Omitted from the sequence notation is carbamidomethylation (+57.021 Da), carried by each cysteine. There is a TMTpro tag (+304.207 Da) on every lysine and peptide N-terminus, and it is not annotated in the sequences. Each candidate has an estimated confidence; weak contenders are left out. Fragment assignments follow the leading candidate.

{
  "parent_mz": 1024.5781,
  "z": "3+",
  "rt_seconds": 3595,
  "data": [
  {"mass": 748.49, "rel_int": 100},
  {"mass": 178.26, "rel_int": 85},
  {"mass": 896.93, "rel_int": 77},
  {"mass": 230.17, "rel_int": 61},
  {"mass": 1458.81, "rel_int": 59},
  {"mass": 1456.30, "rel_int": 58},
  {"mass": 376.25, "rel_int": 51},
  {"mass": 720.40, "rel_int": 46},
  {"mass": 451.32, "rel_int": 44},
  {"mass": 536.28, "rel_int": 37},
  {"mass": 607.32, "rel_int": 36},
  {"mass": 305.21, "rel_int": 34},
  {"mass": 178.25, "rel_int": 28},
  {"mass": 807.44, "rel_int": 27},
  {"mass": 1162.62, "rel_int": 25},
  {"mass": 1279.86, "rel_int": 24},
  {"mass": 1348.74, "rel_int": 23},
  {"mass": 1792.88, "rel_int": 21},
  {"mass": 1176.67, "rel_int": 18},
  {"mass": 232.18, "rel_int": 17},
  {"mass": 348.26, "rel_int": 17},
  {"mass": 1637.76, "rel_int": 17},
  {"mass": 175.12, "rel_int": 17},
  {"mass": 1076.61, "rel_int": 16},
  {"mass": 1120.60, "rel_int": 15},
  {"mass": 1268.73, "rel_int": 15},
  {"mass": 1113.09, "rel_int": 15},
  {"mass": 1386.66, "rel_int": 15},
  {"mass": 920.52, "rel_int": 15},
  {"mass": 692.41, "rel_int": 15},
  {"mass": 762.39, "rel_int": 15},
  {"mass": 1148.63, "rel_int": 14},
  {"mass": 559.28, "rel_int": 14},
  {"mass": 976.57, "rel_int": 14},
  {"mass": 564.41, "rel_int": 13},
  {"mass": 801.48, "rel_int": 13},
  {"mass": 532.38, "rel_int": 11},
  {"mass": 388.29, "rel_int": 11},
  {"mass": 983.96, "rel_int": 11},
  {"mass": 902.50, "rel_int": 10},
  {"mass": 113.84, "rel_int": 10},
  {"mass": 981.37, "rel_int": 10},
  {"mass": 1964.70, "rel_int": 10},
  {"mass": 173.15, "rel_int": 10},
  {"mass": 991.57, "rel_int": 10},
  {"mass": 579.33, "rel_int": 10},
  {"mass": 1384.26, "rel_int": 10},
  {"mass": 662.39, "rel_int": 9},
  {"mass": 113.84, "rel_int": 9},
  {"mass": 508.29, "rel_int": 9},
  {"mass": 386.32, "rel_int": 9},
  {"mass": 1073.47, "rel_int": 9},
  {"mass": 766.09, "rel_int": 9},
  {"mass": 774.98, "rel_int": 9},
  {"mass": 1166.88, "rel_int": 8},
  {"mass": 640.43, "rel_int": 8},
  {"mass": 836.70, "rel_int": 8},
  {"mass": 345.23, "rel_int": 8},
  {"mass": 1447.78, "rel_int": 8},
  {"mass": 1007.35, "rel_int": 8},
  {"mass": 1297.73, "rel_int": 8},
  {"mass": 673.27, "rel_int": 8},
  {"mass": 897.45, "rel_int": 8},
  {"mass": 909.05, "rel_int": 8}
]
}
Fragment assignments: 305.21 -> whole tag; 348.26 -> a1; 376.25 -> b1; 451.32 -> y1; 508.29 -> a2; 532.38 -> int. KV; 536.28 -> b2; 564.41 -> y2; 579.33 -> a3; 607.32 -> b3; 640.43 -> y6++; 692.41 -> a4; 720.40 -> b4; 748.49 -> y4; 762.39 -> b11++; 774.98 -> y9++; 801.48 -> int. PGDKV; 807.44 -> b5; 896.93 -> b14++; 902.50 -> b6-H2O; 920.52 -> b6; 976.57 -> y12++; 991.57 -> b7; 1076.61 -> y14++; 1113.09 -> b15++; 1120.60 -> b8; 1162.62 -> b16++; 1176.67 -> y16++; 1268.73 -> y18++; 1279.86 -> y6; 1348.74 -> y19++; 1792.88 -> b14
Matches: {"ACALSIAESCRPGDKVPSIK": "99%"}
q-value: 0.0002
Protein match: Succinate dehydrogenase [ubiquinone] flavoprotein subunit, mitochondrial (Sdha, Q8K2B3)
Protein positions: 466-485
Measured neutral mass: 3070.712 Da
Order not shown by the fragments: S9-R11, P12-D14, P17-S18

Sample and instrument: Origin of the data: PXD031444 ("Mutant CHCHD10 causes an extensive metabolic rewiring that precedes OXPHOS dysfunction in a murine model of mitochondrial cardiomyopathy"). The biological material was derived from Mus musculus. Sample conditions: material: heart. Digestion protease: trypsin. The measurements used Orbitrap Fusion Lumos as the mass spectrometer and HCD for fragmentation.